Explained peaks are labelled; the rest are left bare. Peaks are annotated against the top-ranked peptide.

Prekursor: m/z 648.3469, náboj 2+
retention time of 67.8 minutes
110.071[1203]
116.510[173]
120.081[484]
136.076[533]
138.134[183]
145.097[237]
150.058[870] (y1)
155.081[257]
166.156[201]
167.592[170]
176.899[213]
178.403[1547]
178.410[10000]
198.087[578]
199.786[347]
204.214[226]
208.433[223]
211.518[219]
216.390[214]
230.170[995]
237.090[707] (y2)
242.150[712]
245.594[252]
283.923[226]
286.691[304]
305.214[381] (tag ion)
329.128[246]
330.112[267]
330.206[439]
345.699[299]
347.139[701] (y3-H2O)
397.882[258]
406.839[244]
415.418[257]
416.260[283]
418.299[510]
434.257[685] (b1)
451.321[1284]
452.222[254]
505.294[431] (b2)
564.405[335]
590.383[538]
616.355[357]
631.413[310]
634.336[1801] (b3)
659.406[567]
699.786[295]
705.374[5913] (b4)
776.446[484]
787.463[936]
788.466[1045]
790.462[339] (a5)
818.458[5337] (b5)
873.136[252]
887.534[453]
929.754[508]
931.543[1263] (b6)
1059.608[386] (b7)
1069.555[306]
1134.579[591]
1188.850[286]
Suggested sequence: (tmtpro)-EAEALLQSM
Estimated confidence: 0.99
Modifications: a TMTpro tag on the N-terminus; Calculated monoisotopic mass: 1294.6763 Da; Mass error: +2.2 ppm; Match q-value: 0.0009; From protein: Cytoplasmic dynein 1 intermediate chain 2 (DYNC1I2, Q13409); Measured neutral mass: 1294.679 Da; Specificity: one end was not made by the enzyme; Order not fixed by the main ion series: none

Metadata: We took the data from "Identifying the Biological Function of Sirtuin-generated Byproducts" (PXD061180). Source species: Homo sapiens. Sample conditions: strain: HCT116; material: cell lysate; extract: soluble fraction after 48-58 °C heat gradient; multiplexed treatments: water control, O-acetyl-ADP-ribose, ADP-ribose, nicotinamide, NAD, AMP (1 mM each). Proteolysis was carried out with trypsin. Instrument: Orbitrap Fusion Lumos; fragmentation: HCD.